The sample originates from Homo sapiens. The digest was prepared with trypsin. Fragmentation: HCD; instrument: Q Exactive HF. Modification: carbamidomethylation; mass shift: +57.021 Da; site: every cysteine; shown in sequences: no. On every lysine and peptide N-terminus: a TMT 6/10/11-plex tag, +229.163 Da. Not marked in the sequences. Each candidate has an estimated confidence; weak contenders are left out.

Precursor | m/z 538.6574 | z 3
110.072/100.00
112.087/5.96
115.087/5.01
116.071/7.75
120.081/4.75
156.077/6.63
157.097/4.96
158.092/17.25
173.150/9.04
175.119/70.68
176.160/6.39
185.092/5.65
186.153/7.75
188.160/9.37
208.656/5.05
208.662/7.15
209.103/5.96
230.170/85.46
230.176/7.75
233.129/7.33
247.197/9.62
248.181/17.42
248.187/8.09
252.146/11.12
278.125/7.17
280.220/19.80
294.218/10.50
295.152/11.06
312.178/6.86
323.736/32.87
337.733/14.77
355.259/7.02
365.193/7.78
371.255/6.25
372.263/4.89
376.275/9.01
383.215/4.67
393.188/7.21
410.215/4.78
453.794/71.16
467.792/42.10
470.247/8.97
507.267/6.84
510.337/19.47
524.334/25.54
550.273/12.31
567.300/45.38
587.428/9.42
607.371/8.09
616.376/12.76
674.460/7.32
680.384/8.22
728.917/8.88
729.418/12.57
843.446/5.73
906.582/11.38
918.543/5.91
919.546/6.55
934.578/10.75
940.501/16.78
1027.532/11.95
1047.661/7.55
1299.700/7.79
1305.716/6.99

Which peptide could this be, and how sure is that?
- KSPYLPSAHR 99%

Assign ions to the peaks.
110.072 imm(H), 112.087 imm(R-17), 157.097 internal-SP-28, 158.092 y1-17, 175.119 y1, 185.092 internal-SP, 209.103 internal-AH, 230.170 whole tag, 294.218 b1(2+), 295.152 y2-17, 312.178 y2, 337.733 b2(2+), 383.215 y3, 393.188 internal-PSAH, 467.792 b4(2+), 470.247 y4, 524.334 b5(2+), 550.273 y5-17, 567.300 y5, 587.428 b1, 607.371 b7-18(2+), 616.376 b7(2+), 674.460 b2, 680.384 y6, 843.446 y7, 906.582 a4, 934.578 b4, 940.501 y8, 1027.532 y9, 1047.661 b5

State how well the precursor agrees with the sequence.
The calculated m/z comes out at 538.6558, for an error of +3.0 ppm.

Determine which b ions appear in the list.
b1, b2, b4, b5 and b7.